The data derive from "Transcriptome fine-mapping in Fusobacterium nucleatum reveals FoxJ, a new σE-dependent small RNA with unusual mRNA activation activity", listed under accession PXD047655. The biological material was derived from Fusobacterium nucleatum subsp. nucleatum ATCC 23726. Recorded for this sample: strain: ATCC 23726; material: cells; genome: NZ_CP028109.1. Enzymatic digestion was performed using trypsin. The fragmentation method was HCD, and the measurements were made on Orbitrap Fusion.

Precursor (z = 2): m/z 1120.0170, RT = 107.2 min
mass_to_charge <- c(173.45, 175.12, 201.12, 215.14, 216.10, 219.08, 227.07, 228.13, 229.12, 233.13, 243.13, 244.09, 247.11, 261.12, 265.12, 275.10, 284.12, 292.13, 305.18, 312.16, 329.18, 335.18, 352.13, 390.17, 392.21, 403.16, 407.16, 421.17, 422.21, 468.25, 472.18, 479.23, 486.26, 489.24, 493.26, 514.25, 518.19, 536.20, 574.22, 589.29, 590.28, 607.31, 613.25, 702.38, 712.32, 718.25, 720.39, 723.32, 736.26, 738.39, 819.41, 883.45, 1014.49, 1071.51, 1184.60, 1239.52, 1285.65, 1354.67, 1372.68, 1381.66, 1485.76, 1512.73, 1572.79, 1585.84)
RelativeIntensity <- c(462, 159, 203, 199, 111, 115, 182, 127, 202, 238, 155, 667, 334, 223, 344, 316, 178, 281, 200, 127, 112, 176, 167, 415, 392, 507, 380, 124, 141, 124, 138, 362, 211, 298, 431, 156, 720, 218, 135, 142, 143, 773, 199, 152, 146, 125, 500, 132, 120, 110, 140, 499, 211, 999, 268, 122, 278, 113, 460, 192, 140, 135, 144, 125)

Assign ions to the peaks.
1071.51: y10 | 607.31: y6 | 518.19: b4-18 | 244.09: internal QD | 403.16: b3-18 | 720.39: y7 | 883.45: y8 | 1372.68: y13 | 493.26: y5 | 392.21: y4 | 407.16: internal YQD | 265.12: a2 | 275.10: b2-18 | 292.13: internal YQ | 1285.65: y12 | 1184.60: y11 | 536.20: b4 | 1014.49: y9 | 201.12: internal SL | 305.18: y3 | 215.14: internal TI | 352.13: internal GMY | 702.38: y7-18 | 1572.79: y15 | 590.28: y6-17 | 589.29: y6-18 | 1485.76: y14 | 228.13: internal IN | 421.17: b3 | 736.26: b6-18 | 219.08: internal MS | 1354.67: y13-18 | 329.18: internal INT | 216.10: internal NT

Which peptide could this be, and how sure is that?
1. EYQDMSLSTIGMYINTSGTK [very high]

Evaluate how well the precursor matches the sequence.
Expected m/z 1120.0165; deviation +0.5 ppm.